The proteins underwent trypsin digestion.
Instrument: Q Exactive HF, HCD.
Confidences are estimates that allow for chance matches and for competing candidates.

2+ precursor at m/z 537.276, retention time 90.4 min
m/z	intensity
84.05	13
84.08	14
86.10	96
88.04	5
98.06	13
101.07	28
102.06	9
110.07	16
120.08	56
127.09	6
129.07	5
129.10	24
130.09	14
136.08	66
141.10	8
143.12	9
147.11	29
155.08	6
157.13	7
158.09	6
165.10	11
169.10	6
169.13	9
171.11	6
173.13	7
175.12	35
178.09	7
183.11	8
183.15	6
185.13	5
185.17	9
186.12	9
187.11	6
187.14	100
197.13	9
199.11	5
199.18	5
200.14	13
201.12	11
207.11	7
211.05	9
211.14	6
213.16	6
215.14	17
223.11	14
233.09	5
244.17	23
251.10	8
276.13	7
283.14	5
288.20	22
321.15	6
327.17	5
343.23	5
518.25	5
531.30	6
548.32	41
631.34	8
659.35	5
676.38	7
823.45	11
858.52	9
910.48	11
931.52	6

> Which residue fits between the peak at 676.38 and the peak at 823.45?
The step is 147.07; phenylalanine (F) has residue mass 147.07 and matches it.

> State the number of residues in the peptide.
Number of residues: 8.

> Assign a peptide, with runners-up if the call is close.
YSFQPIYR
Confidence: 0.98

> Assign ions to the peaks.
- Imm-Q-NH3, 84.05
- Imm-L/I, 86.10
- Imm-Q, 101.07
- Imm-F, 120.08
- Imm-Y, 136.08
- y1-NH3, 158.09
- y1, 175.12
- a2, 223.11
- b2-H2O, 233.09
- b2, 251.10
- y2-NH3, 321.15
- y4-NH3, 531.30
- y4, 548.32
- y5-NH3, 659.35
- y5, 676.38
- y6, 823.45
- y7, 910.48

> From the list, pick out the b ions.
b2.

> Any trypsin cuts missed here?
No, none.

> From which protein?
RING-type E3 ubiquitin transferase (marc-6, Q400N4, Caenorhabditis elegans), residues 100 to 107.

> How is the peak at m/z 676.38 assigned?
m/z 676.38 is labelled y5, which refers to the last 5 residues (QPIYR), charge 1+.